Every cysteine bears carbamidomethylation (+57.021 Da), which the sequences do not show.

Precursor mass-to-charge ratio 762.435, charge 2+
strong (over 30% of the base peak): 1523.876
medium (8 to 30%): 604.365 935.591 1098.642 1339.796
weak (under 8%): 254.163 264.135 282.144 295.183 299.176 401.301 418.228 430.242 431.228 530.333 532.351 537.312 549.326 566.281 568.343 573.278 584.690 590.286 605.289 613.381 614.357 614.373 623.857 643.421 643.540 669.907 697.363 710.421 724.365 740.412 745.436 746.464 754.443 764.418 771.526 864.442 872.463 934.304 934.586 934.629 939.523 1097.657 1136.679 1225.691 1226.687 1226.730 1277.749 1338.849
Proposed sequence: NAIQYYKLEIIR
Match probability: 90%
Not ruled out: none
Theoretical neutral mass: 1522.8508 Da | Matched intensity: 50% | Bonds covered: 7 of 11 | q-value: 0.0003 | Residues the ladder does not order: N1-A2, E9-R12
Fragment annotation: 282.14 [b(3)-NH3], 299.18 [b(3)], 530.33 [y(4)], 549.33 [y(8)^2], 573.28 [b(5)-NH3], 590.29 [b(5)], 643.42 [y(5)], 669.91 [y(10)^2], 771.53 [y(6)], 864.44 [b(7)-NH3], 934.59 [y(7)], 1097.66 [y(8)], 1225.69 [y(9)], 1523.88 [parent]

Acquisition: Taxon: Arabidopsis thaliana. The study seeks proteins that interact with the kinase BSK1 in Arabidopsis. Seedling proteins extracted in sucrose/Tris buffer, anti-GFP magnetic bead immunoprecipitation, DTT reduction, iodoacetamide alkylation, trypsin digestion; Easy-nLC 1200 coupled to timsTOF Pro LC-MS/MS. Sample conditions: material: seedlings; time: 10 days; extract: anti-GFP immunoprecipitation. The digesting enzyme was trypsin. The mass spectrometer used was timsTOF Pro, with CID as the fragmentation method.